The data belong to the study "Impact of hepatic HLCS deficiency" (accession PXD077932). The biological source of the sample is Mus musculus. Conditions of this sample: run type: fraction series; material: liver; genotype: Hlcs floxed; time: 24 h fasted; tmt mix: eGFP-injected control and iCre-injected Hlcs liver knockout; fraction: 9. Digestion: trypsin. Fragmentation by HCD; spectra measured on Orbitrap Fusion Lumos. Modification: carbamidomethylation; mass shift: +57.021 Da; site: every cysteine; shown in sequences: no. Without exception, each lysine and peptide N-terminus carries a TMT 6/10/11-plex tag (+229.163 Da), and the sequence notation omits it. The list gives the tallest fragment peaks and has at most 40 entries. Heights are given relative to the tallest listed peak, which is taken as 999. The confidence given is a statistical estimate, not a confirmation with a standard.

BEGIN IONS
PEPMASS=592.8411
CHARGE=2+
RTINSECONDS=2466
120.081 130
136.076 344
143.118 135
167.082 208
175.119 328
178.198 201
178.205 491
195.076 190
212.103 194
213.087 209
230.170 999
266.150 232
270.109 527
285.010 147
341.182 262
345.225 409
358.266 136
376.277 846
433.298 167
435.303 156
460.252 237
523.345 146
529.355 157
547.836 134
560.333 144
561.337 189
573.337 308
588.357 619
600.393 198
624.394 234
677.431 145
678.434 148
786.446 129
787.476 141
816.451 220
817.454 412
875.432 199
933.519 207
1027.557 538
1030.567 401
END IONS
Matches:
  SVLAWHSR (prob. 0.90)
Cleavages seen: 3 of 7 | Species: Mus musculus | Order not shown by the fragments: S1-L3, W5-S7
Peaks accounted for: 175.119 -> y1 +R, 529.355 -> b3 +SVL, 600.393 -> b4 +A, 230.170 -> cleaved tag